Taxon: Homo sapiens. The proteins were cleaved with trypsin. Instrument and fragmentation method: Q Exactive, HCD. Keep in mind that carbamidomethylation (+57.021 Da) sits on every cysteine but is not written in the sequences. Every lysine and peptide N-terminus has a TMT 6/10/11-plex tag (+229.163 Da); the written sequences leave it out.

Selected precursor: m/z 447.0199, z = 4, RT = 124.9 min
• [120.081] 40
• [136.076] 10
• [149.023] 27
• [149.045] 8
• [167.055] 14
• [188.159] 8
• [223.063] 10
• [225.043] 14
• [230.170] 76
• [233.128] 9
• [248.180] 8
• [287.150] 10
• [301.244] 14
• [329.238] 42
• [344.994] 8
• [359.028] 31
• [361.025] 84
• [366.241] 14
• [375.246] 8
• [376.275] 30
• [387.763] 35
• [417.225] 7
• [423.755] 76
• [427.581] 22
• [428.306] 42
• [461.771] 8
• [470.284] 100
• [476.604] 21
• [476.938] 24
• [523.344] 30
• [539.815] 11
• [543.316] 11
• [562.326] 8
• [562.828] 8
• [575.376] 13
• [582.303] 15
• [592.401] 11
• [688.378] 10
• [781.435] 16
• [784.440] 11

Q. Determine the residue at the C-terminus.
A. Lysine [K].

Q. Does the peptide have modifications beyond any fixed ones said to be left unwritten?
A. The answer is no.

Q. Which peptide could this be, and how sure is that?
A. VVFRDPYRFK
Posterior probability: 0.99
Competing matches: none

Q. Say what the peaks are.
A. 120.08 immonium F; 136.08 immonium Y; 230.17 whole tag; 301.24 a(1); 329.24 b(1); 366.24 b(4)++; 376.28 y(1); 417.23 internal-PYR; 423.76 b(5)++; 428.31 b(2); 461.77 y(5)-NH3++; 470.28 y(5)++; 523.34 y(2); 575.38 b(3)

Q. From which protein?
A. Large ribosomal subunit protein uL2 (RPL8, P62917), residues 61 to 70.